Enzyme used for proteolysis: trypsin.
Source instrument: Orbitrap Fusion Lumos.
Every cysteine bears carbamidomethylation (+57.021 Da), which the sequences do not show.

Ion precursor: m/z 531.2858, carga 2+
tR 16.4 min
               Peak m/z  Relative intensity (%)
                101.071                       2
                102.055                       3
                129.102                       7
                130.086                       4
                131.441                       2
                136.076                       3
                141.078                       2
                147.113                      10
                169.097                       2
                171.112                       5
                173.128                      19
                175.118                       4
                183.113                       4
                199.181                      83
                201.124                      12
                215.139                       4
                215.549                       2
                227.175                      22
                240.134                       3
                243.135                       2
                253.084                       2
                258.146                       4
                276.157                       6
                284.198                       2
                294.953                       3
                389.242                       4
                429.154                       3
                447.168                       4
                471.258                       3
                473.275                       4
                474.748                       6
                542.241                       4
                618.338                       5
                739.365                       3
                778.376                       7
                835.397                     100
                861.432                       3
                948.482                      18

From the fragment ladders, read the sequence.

The precursor is at m/z 531.2858, its charge is 2+, and its neutral mass is 1060.557 Da.

y ladder, read from the C-terminal end, beginning with water plus a proton (19.018):
y1 147.113: +128.095 = K
y2 276.157: +129.044 = E
y3 389.242: +113.085 = L/I
y5 618.338: +229.096 = a gap (could be Q + T, in either order)
y6 778.376: +160.038 = C(+57.02)
y7 835.397: +57.021 = G
y8 948.482: +113.085 = L/I
Gap between the last y ion and the whole peptide (MH+): 113.08 = L/I

For the b series, read from the N-terminus and start from a proton (1.007):
b2 227.175: +226.168 = tentatively L/I + L/I
b3 284.198: +57.023 = G

Putting the steps together: LLGC(229.096 Da)LEK. This is not a full sequence. Leu and Ile weigh the same, so both are written L.

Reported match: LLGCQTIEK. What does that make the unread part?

QT accounts for the 229.096 gap (calc. 229.106).
Its calculated mass is 1060.559 Da, and the precursor gives 1060.557.

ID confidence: 99%
Fragment ions: 147.113 = y1, 276.157 = y2, 389.242 = y3, 618.338 = y5, 778.376 = y6, 835.397 = y7, 948.482 = y8, 474.748 = y8(2+), 227.175 = b2, 284.198 = b3, 129.102 = y1-18, 130.086 = y1-17, 258.146 = y2-18, 199.181 = a2, 171.112 = internal LG, 215.139 = internal TI, 243.135 = internal IE, 447.168 = internal GCQT, 101.071 = Imm-Q, 102.055 = Imm-E